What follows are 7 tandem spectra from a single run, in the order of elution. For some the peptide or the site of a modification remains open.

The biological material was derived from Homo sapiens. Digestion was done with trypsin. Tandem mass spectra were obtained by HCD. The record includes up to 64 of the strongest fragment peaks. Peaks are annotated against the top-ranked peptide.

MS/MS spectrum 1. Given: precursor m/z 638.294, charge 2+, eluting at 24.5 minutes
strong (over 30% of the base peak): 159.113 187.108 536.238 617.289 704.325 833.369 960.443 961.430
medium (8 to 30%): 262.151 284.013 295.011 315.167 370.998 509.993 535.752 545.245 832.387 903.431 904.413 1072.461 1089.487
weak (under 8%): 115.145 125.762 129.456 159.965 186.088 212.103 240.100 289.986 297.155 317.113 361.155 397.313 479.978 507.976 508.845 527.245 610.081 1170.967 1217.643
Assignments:
961.430 y9
704.325 y6
159.113 a2
617.289 y5
536.238 y10-H2O 2+
187.108 b2
833.369 y7
1089.487 y10
1072.461 y10-NH3
262.151 y2
545.245 y10 2+
315.167 b3
904.413 y8
297.155 b3-H2O
186.088 QG internal
Putative peptide: SVQGAQ[Deamidated]SPEESR
Estimated probability: 99%
Molecular formula: C50H82N16O23; Cleavages seen: 7 of 11

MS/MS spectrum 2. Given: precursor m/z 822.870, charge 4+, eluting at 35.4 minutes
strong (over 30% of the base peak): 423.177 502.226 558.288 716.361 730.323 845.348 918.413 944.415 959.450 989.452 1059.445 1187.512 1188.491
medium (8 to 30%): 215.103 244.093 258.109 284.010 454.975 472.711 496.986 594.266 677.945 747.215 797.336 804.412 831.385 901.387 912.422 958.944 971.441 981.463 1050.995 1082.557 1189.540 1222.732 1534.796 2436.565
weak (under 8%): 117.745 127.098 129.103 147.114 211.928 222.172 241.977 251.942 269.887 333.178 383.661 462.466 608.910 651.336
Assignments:
989.452 y10
845.348 b7
918.413 y9
1187.512 b10
558.288 y5
1059.445 b9
944.415 b8
502.226 b4
716.361 y7
423.177 b7 2+
959.450 y19 2+ iso1
730.323 b6
831.385 y8
472.711 b8 2+
244.093 DQ internal
1050.995 y21 2+
971.441 y10-H2O
215.103 DV internal
901.387 y9-NH3
958.944 y19 2+
333.178 y3
129.103 y1-H2O
147.114 y1
Putative peptide: REESPMDVDQPSPSAQDTQSIASDGTPQGEK with an M+1 precursor
Estimated probability: 70%
Alternative assignments: REESPMDVDQ[Deamidated]PSPSAQDTQSIASDGTPQGEK, probability 10%; other, probability 20%
The extra dalton could be deamidation or an isotope peak.

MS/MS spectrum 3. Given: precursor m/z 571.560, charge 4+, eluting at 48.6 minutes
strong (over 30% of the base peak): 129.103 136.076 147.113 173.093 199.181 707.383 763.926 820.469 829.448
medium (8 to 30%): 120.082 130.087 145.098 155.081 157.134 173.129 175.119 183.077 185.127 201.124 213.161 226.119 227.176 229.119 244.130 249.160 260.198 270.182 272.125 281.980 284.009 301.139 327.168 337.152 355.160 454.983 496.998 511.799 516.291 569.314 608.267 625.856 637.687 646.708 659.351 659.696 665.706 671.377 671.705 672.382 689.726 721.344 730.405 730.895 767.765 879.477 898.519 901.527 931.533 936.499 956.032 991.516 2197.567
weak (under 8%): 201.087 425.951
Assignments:
707.383 y11 2+
763.926 y12 2+
820.469 y13 2+
129.103 y1-H2O
136.076 imm Y
199.181 LL-CO internal
147.113 y1
173.093 a2
625.856 y10 2+
956.032 y16 2+
637.687 y16 3+
201.124 LD-CO internal
898.519 y15 2+
130.087 y1-NH3
569.314 y9 2+
260.198 y2
272.125 b3
227.176 LL internal
183.077 b2-H2O
213.161 VL internal
511.799 y8 2+
355.160 b4-H2O
671.377 y17 3+
229.119 LD internal
244.130 a3
270.182 GVL internal
201.087 b2
Putative peptide: EAATN[Deamidated]GVLLYLDKEDKVYLK
Estimated probability: 99%
Molecular formula: C104H167N23O34; Cleavages seen: 12 of 19

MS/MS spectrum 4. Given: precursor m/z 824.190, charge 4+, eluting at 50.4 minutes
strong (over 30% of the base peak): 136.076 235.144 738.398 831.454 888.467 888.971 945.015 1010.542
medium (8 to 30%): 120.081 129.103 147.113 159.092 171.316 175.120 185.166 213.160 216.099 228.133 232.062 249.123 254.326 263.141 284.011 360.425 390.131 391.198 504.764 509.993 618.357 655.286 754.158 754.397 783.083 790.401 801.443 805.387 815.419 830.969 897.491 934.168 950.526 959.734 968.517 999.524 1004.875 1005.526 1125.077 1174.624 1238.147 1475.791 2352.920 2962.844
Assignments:
945.015 y18 2+
136.076 imm Y
235.144 a2
888.971 y17 2+ iso1
738.398 y14 2+
888.467 y17 2+
1010.542 y19 2+
1475.791 y14
263.141 b2
391.198 b3
618.357 y5
968.517 y27 3+
790.401 y7
830.969 y16 2+
120.081 imm F
999.524 b18-NH3 2+
228.133 QV internal
216.099 QS internal
175.120 y1
213.160 VI internal
504.764 y9 2+
185.166 VI-CO internal
Putative peptide: VYQSQTIQVNLMLN[Deamidated]GKPVISAFAGDKDVTR
Estimated probability: 90%
Molecular formula: C145H237N39O46S; Cleavages seen: 11 of 29

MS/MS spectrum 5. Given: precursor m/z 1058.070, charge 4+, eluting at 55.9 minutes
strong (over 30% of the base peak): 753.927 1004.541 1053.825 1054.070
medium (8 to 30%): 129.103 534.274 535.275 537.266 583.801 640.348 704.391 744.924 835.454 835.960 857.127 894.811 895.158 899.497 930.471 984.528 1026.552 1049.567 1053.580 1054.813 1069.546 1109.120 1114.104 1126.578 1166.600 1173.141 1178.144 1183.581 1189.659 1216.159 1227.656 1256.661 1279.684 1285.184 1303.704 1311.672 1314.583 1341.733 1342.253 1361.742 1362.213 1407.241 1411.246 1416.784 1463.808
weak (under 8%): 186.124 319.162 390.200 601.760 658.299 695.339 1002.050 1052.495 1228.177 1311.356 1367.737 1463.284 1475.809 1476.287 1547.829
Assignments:
1004.541 y10
1054.070 p-NH3 4+ iso1
753.927 b13 2+
1053.825 p-NH3 4+
1362.213 y25 2+
1361.742 b37 3+
129.103 y1-H2O
583.801 b10 2+
894.811 b23 3+
899.497 b15 2+
1303.704 y13
835.960 b14 2+ iso1
1053.580 p-H2O 4+
1189.659 y12
1166.600 b10
835.454 b14 2+
1109.120 y21 2+
1227.656 b21 2+
857.127 b22 3+
534.274 b9 2+
640.348 b11 2+
704.391 b12 2+
1049.567 y20-H2O 2+
1279.684 b11
1463.808 b25 2+
1114.104 b19 2+
1173.141 y22 2+
1341.733 b23 2+
744.924 b13-H2O 2+
1285.184 b22 2+
1178.144 b20 2+
1256.661 y34 3+
930.471 b8
537.266 y5
1407.241 b24 2+
1416.784 y14
390.200 y4
695.339 y7
1547.829 y15
1475.809 y27 2+
186.124 b2
1002.050 y19 2+
319.162 y3
1367.737 y37 3+
Putative peptide: KGIYSFSFHVIKVYQSQTIQVN[Deamidated]LMLNGKPVISAFAGDK
Estimated probability: 75%
Alternative assignments: KGIYSFSFHVIKVYQSQTIQ[Deamidated]VNLMLNGKPVISAFAGDK, probability 15%
The peaks do not settle the modification site.

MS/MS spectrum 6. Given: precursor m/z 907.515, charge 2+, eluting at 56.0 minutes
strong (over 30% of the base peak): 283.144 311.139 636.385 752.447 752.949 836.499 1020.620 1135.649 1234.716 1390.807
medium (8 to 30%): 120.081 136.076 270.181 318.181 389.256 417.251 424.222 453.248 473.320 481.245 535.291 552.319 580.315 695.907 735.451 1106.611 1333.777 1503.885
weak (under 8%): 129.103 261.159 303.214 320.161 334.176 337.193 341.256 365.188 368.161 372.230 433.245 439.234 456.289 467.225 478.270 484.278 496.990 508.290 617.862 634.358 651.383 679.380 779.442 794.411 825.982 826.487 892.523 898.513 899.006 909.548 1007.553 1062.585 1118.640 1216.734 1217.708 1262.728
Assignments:
1234.716 y11
1135.649 y10
311.139 b2
283.144 a2
1390.807 y13
1020.620 y9
836.499 y7
752.949 y14 2+ iso1
636.385 y5
752.447 y14 2+
136.076 imm Y
552.319 a5
580.315 b5
481.245 b4
695.907 y13 2+
1503.885 y14
735.451 y6
1333.777 y12
473.320 y4
270.181 LGV internal
417.251 FLGV internal
453.248 a4
424.222 b3
120.081 imm F
318.181 FLG internal
826.487 y15 2+ iso1
825.982 y15 2+
617.862 y11 2+
320.161 VYG internal
303.214 y2
129.103 y1-H2O
679.380 b6
794.411 b7
261.159 FL internal
899.006 p-NH3 2+
433.245 VYGL internal
651.383 a6
898.513 p-H2O 2+
456.289 y4-NH3
334.176 YGL internal
Putative peptide: YFLGVVDLATVYGLRK
Estimated probability: 99%
Molecular formula: C87H136N20O22; Cleavages seen: 12 of 15

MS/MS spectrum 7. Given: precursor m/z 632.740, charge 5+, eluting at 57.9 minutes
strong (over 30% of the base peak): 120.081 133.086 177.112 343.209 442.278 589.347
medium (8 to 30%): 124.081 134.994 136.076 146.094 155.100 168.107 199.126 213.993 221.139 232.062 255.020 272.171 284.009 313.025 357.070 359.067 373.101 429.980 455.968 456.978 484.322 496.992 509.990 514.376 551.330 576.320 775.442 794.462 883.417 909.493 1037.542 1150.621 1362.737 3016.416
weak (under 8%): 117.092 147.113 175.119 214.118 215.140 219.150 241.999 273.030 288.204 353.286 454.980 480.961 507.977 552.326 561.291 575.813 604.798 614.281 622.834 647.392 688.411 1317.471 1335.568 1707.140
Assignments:
120.081 imm F
442.278 y4
589.347 y5
343.209 y3
1037.542 b8
1150.621 b9
484.322 b4
794.462 b6
775.442 y7
909.493 b7
272.171 y2
576.320 b9 2+ iso1
136.076 imm Y
575.813 b9 2+
647.392 b5
688.411 y6
175.119 y1
Putative peptide: TRIIYFDQILVN[Deamidated]VGNFFTLESVFVAPR
Estimated probability: 45%
Alternative assignments: TRIIYFDQILVNVGN[Deamidated]FFTLESVFVAPR, probability 40%; TRIIYFDQILVNVGNFFTLESVFVAPR with an M+1 precursor, probability 5%